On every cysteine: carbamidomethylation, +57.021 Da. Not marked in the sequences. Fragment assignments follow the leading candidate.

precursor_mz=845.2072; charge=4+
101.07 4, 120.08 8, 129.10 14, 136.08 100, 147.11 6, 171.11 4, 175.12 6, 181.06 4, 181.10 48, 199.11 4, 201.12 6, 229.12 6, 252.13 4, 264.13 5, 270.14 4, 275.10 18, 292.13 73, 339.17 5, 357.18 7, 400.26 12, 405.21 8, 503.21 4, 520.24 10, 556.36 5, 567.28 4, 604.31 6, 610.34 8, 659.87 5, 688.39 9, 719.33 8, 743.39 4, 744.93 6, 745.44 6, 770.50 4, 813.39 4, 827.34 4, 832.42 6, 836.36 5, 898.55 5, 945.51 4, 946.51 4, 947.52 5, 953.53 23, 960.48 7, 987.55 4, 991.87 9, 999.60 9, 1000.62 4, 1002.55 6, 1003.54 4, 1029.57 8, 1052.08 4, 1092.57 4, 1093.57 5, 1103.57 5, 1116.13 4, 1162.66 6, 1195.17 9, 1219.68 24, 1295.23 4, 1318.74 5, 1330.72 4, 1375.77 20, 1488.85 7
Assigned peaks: [(101.07, "imm(Q)"), (129.10, "y1-H2O"), (136.08, "imm(Y)"), (147.11, "y1"), (171.11, "internal-IG"), (181.10, "internal-PT-H2O"), (199.11, "internal-PT"), (201.12, "internal-SI"), (229.12, "internal-LD"), (252.13, "internal-PTA-H2O"), (264.13, "a2"), (270.14, "internal-PTA"), (275.10, "b2-NH3"), (292.13, "b2"), (357.18, "internal-QLD"), (400.26, "y4"), (405.21, "b3"), (503.21, "b4-NH3"), (520.24, "b4"), (556.36, "y5"), (610.34, "y11^2"), (659.87, "y12^2"), (688.39, "y13^2"), (744.93, "y14^2"), (770.50, "y7"), (898.55, "y8"), (945.51, "y18^2"), (953.53, "y28^3"), (991.87, "y29^3"), (999.60, "y9"), (1002.55, "y19^2"), (1029.57, "y30^3"), (1052.08, "y20^2"), (1116.13, "y21^2"), (1162.66, "y10"), (1195.17, "y23^2"), (1219.68, "y11"), (1295.23, "y25^2"), (1318.74, "y12"), (1330.72, "y26^2"), (1375.77, "y13"), (1488.85, "y14")]
Proposed peptide: YQLDPTASISAKVNNSSLIGVGYTQTLRPGVK [99%]
Molecular formula: C149H245N41O48 | Calculated monoisotopic mass: 3376.7991 Da | Backbone bonds with an ion: 21 of 31 | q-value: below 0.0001 | Species: Mus musculus | Measured neutral mass: 3376.800 Da | Order taken from the database: Y1-Q2, P5-T6, S8-I9, S10-A11, N15-L18, T26-L27, P29-V31
Another precursor seems to contribute: AEQGSGPVSGEKDVVFLIDGSEGVR (3+), giving y1 175.12, y6 604.31, y7 719.33, y8 832.42, y10 1092.57

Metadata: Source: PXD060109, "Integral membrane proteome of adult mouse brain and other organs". Sampled organism(s): Mus musculus. Proteolysis: trypsin.